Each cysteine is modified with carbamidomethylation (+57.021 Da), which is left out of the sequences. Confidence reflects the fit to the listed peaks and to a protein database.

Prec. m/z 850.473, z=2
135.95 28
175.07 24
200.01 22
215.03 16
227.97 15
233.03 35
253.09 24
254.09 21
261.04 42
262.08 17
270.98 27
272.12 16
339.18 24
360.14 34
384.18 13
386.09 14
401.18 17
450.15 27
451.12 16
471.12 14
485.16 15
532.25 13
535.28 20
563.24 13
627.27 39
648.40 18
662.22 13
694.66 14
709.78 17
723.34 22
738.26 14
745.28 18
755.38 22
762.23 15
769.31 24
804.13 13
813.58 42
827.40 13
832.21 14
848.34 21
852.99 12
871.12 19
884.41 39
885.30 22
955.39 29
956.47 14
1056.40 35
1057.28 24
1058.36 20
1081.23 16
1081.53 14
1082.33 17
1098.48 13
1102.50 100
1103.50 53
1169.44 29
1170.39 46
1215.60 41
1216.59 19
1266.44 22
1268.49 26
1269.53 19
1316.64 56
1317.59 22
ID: QAAITLFAEQPELIR
Est. probability: 99%
Alternatives: none
Modifications: none
Calculated mass: 1698.9305 Da
Cleavages seen: 11 of 14
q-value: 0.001
Protein's organism: Trichodesmium erythraeum
Peak identities: y1 175.07, b2 200.01, b3-H2O 253.09, b3 270.98, b4 384.18, y3 401.18, b5 485.16, y5 627.27, b7 745.28, y6 755.38, y7 884.41, y7 M+1 885.30, y8 955.39, y8 M+1 956.47, y9 1102.50, y9 M+1 1103.50, y10 1215.60, y10 M+1 1216.59, y11 1316.64, y11 M+1 1317.59

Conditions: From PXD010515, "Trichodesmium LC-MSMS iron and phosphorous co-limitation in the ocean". Organism of origin: Trichodesmium erythraeum IMS101. Conditions of this sample: strain: IMS101. Digestion protease: trypsin. Instrument used: Orbitrap Fusion. MS2 resolution: low (0.5 m/z tolerance).